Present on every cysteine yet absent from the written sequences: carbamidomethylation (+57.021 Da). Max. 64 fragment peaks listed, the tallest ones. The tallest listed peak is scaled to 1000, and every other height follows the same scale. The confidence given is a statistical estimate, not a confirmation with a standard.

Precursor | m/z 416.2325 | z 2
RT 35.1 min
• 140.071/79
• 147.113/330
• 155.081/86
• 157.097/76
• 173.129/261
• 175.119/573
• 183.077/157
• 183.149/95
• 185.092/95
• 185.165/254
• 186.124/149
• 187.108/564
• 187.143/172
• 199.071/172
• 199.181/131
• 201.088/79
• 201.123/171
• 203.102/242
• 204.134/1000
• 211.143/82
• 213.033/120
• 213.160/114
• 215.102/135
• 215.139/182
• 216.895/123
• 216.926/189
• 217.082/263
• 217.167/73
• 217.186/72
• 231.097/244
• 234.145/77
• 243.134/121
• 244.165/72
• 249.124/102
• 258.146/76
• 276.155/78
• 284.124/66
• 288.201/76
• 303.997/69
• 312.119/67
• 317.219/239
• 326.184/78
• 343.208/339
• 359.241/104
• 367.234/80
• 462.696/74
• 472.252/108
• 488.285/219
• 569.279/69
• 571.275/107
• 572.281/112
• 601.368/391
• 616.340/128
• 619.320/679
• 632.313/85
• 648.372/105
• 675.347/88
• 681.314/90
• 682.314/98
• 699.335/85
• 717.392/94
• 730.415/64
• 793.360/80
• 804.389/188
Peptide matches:
1. TEIEALR (prob. 0.70)
2. TELEAIR (prob. 0.25)
Fragment matches (first sequence):
- y1, 175.12
- y2, 288.20
- y3, 359.24
- y4, 488.29
- y5, 601.37
- y6, 730.42
- b2, 231.10
- a2, 203.10

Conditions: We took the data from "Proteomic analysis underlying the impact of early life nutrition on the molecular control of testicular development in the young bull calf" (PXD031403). Origin (species): Bos taurus. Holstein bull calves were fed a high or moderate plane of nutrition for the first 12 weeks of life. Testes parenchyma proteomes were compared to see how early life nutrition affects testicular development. The sample: material: testes parenchyma. Peptides were generated by digestion with trypsin. Fragmentation was carried out by HCD, with Q Exactive as the instrument.